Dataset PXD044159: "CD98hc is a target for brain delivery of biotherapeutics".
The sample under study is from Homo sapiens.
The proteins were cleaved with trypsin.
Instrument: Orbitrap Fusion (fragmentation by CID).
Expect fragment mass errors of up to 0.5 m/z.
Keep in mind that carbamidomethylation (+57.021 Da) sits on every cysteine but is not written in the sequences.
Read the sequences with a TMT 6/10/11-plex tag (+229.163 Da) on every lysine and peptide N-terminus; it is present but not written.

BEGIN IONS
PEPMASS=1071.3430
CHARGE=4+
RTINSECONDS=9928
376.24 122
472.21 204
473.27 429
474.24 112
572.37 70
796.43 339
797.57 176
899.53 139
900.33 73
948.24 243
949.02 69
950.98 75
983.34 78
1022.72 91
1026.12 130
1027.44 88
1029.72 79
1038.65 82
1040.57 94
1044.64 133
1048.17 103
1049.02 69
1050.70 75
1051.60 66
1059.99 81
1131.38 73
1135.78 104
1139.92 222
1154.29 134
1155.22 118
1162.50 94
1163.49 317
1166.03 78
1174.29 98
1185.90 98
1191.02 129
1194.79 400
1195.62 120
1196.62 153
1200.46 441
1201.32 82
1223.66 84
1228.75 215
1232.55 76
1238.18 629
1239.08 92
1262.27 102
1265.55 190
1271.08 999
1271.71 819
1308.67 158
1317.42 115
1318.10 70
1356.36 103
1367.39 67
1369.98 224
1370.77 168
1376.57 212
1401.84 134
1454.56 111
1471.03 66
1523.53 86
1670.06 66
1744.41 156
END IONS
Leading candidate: LEPQVPEQWAELELIVQRPGPVPAHSLCGHLVPK
Certainty: high, 99%
Also possible: none close
Mods: only the fixed ones | Monoisotopic mass: 4281.3502 Da | Bonds covered: 16 of 33 | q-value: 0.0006 | From protein: Laminin subunit beta-2 (LAMB2, P55268)
Matched peaks:
- y32(3+) or b32(3+), 1271.08
- b20(2+), 1271.71
- b30(3+), 1200.46
- y2, 473.27
- b18(2+), 1194.79
- b5, 796.43
- y16(2+), 948.24
- b22(2+), 1369.98
- y19(2+), 1139.92
- y10, 1376.57
- b2, 472.21
- b5+i, 797.57
- y29(2+), 1744.41
- y20(2+), 1196.62
- y15(2+), 899.53
- b29(3+), 1154.29
- y17(2+), 1026.12
- y1, 376.24
- y22(2+), 1317.42
- y2+i, 474.24
- y3, 572.37